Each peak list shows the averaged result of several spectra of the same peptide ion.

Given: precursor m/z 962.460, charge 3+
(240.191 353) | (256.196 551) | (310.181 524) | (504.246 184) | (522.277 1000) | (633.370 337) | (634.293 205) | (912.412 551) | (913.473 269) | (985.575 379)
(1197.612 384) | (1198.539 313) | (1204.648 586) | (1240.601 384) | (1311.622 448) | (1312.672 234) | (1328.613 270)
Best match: VN(deam)NIGEIAAAGADMFVAGSAIFDQPDYK
Match probability: 35%
Also possible: VNN(deam)IGEIAAAGADMFVAGSAIFDQPDYK, probability 25%
These differ only in where the modification sits.
Fragment assignments, taking the likeliest candidate:
y4: 522.277
y7: 912.412
y2: 310.181
y12: 1311.622
y11: 1240.601
b13: 1197.612
b14: 1328.613
y4-H2O: 504.246

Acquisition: The sample was obtained from Escherichia coli. Peptide fragmentation: HCD.